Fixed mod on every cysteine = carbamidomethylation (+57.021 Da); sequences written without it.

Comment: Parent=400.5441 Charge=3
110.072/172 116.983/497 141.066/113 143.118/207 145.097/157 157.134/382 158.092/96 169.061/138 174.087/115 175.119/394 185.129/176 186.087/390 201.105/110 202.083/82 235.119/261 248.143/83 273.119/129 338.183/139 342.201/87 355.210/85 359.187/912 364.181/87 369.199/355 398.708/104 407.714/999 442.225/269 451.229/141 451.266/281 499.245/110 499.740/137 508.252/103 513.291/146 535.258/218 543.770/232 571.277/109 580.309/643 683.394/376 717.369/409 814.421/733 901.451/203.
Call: IANSPHELYR (prob. 99%)
Calculated monoisotopic mass: 1198.6095 Da
Bonds covered: 9 of 9
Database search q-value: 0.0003
From protein: Collagen alpha-2(VI) chain (Col6a2, Q02788)
Residues: 219-228
Organism: Mus musculus
Measured neutral mass: 1198.610 Da
Specificity: one end was not made by the enzyme
Order not shown by the fragments: none
Peak labels:
immonium H 110.072
a2 157.134
y1-NH3 158.092
int(NS-CO) 174.087
y1 175.119
b2 185.129
int(AN) 186.087
int(NS) 202.083
int(PH) 235.119
int(ANS) 273.119
y2 338.183
y5(2+) 359.187
y6-H2O(2+) 398.708
y6(2+) 407.714
y7-H2O(2+) 442.225
y7(2+) 451.229
y3 451.266
y8-H2O(2+) 499.245
y8-NH3(2+) 499.740
y8(2+) 508.252
y9-NH3(2+) 535.258
y9(2+) 543.770
y4 580.309
y5 717.369
y6 814.421
y7 901.451

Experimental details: The sample was obtained from Mus musculus. The sample: treatment: pulsed SILAC heavy lysine diet. Enzyme: trypsin. Note that fragmentation was by HCD.